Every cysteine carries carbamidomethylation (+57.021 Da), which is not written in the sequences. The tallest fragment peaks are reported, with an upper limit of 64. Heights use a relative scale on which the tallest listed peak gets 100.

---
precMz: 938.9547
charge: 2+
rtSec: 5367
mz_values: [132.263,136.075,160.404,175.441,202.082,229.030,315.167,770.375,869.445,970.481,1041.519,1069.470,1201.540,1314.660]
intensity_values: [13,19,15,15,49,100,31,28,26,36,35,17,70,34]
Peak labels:
y7 770.375
y8 +V 869.445
y9 +T 970.481
y10 +A 1041.519
y11 +C 1201.540
y12 +I 1314.660
b2 +SN 202.082
b3 +I 315.167
Peptide: SNIFTICATVSNFSSTK
Confidence: confident
PTMs: only the fixed ones
Error: -4.7 ppm
Bond coverage: 8 of 16
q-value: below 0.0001
Precursor neutral mass: 1875.895 Da

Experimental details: Sample organism: Homo sapiens. Sample conditions: material: frontal cortex; clinical group: Alzheimer's disease. The protein sample was treated with trypsin for digestion. For these measurements the instrument was Orbitrap Eclipse and fragmentation was done by HCD.